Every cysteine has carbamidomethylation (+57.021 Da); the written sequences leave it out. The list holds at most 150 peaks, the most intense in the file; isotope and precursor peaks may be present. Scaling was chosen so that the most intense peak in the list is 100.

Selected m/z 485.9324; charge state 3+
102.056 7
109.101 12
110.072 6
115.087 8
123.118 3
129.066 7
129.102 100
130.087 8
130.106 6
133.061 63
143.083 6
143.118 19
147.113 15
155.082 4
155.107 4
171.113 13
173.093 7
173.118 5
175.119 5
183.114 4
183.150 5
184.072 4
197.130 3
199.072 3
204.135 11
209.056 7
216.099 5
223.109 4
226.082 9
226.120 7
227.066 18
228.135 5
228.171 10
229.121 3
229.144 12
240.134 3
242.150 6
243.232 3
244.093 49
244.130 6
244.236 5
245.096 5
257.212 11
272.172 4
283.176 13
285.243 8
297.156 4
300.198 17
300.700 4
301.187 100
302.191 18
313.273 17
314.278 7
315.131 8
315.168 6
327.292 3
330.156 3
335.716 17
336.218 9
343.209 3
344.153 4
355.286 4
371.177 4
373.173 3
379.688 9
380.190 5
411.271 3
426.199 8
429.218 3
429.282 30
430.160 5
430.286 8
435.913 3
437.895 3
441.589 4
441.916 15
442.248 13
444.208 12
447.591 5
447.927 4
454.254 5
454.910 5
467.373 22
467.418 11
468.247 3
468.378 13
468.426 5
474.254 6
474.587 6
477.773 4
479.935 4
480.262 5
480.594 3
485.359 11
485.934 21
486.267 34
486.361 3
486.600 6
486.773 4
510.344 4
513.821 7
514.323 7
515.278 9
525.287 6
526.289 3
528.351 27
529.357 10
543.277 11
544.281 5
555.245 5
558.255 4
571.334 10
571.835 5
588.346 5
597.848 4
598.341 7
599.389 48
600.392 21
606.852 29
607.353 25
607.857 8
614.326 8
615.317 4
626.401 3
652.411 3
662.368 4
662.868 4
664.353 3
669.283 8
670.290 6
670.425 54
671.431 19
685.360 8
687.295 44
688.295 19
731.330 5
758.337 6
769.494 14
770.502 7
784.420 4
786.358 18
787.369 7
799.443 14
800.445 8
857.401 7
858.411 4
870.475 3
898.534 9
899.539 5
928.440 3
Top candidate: DQADKEVAAVKPGK (confidence 99%)
Monoisotopic mass: 1454.7729 Da | Precursor mass error: +1.7 ppm | Share of listed intensity explained: 67% | Precursor neutral mass: 1454.775 Da
Fragment matches:
mz,ion
102.056,imm(E)
115.087,internal AA-CO
129.102,y1-H2O
130.087,y1-NH3
130.106,y1-H2O 13C
143.083,internal AA
143.118,internal VA-CO
147.113,y1
155.082,internal PG
171.113,internal VA
204.135,y2
216.099,a2
226.082,b2-H2O
227.066,b2-NH3
228.171,internal VK
242.150,internal VAA
244.093,b2
244.130,internal DK
245.096,b2 13C
283.176,y3-H2O
300.198,y6++
300.700,y6++ 13C
301.187,y3
302.191,y3 13C
315.131,b3
315.168,internal ADK
335.716,y7++
336.218,y7++ 13C
344.153,b6++
373.173,internal DKE
411.271,y4-H2O
429.282,y4
430.160,b4
430.286,y4 13C
444.208,internal ADKE
447.591,y13+++
447.927,y13+++ 13C
480.262,p-NH3+++
480.594,p-NH3+++ 13C
485.934,p+++
486.267,p+++ 13C
486.600,p+++ 13C2
513.821,y10++
514.323,y10++ 13C
528.351,y5
529.357,y5 13C
558.255,b5
571.334,y11++
571.835,y11++ 13C
597.848,y12-H2O++
598.341,y12-NH3++
599.389,y6
600.392,y6 13C
606.852,y12++
607.353,y12++ 13C
607.857,y12++ 13C2
662.368,y13-NH3++
662.868,y13-NH3++ 13C
669.283,b6-H2O
670.290,b6-H2O 13C
670.425,y7
671.431,y7 13C
687.295,b6
688.295,b6 13C
769.494,y8
770.502,y8 13C
786.358,b7
857.401,b8
858.411,b8 13C
898.534,y9
899.539,y9 13C
928.440,b9

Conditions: Species listed for the study: Homo sapiens and Burkholderia thailandensis. Sample details: extract: total lysate (input); fraction: gel band 9. Digestion: trypsin. Spectra were acquired on Q Exactive.